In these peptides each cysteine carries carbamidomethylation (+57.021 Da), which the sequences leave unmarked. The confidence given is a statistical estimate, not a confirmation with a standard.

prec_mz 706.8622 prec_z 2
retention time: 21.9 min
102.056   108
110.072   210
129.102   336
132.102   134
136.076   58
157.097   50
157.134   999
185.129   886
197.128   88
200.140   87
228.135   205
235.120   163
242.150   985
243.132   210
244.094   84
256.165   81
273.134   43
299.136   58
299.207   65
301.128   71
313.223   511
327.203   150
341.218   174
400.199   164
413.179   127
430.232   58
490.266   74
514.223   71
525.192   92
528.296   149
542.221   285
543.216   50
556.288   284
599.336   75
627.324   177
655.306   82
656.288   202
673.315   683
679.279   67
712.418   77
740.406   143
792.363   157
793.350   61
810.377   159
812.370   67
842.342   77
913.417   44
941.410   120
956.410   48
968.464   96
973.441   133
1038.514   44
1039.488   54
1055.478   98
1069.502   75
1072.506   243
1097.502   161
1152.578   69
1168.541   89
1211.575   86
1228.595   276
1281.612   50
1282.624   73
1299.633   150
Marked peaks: 132.102 = y1, 673.315 = y6, 810.377 = y7, 973.441 = y8, 1072.506 = y9, 1228.595 = y11, 1299.633 = y12, 185.129 = b2, 242.150 = b3, 341.218 = b4, 740.406 = b7, 1152.578 = b11, 1281.612 = b12, 243.132 = y2-H2O, 655.306 = y6-H2O, 656.288 = y6-NH3, 792.363 = y7-H2O, 793.350 = y7-NH3, 956.410 = y8-NH3, 1055.478 = y9-NH3, 1211.575 = y11-NH3, 157.134 = a2, 313.223 = a4, 712.418 = a7, 129.102 = int(GV-CO), 157.097 = int(GV), 228.135 = int(AGV), 235.120 = int(HP), 244.094 = int(NE), 256.165 = int(GVV), 273.134 = int(YH-CO), 299.136 = int(PSN), 301.128 = int(YH), 327.203 = int(AGVV), 400.199 = int(VYH), 413.179 = int(PSNN), 542.221 = int(PSNNE), 102.056 = immonium E, 110.072 = immonium H, 136.076 = immonium Y, 1282.624 = b12 iso1
Sequences that fit:
  IAGVVYHPSNNEL - 99%
Modifications: none; Calculated monoisotopic mass: 1411.7096 Da; Explained intensity: 80%; Backbone bonds with an ion: 9 of 12; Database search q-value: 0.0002; Measured neutral mass: 1411.710 Da; Termini: one end was not made by the enzyme

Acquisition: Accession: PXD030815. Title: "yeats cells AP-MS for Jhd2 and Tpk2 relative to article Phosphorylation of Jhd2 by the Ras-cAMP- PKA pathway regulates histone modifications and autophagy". The material is from Saccharomyces cerevisiae. Sample conditions: material: affinity-purified protein complexes from cell lysate; medium: YPD rich medium; time: grown to OD600 1.0; extract: anti-FLAG or IgG bead affinity purification, on-bead trypsin digest. Protein cleavage by trypsin. How were the spectra acquired? On Q Exactive HF, using HCD.